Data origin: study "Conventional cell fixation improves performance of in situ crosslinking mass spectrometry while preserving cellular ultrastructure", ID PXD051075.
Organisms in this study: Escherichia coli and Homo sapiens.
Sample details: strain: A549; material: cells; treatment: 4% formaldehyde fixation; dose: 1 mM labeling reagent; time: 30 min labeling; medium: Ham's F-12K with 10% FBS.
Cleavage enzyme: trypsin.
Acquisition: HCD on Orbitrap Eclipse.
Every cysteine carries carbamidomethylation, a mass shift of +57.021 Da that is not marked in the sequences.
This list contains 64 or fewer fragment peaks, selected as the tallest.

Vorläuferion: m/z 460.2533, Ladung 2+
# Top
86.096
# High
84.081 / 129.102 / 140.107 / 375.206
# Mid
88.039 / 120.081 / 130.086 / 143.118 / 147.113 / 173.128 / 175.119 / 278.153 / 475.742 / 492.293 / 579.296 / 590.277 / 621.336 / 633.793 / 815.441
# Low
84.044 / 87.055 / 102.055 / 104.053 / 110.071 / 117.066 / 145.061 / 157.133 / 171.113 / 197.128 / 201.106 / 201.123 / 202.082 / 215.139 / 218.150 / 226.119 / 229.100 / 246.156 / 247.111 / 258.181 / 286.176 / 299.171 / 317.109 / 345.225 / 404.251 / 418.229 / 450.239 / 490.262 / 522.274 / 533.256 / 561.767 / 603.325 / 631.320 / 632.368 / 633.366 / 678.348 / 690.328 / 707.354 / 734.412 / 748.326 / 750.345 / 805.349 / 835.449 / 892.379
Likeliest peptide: NK[+56.0262]EFVAR
Confidence: 0.40
Also possible: none of these, 0.60
Fragment assignments: 84.044 imm(E-H2O) | 87.055 a1 | 102.055 imm(E) | 120.081 imm(F) | 175.119 y1 | 246.156 y2 | 299.171 b2 | 345.225 y3 | 492.293 y4 | 603.325 y5-H2O | 621.336 y5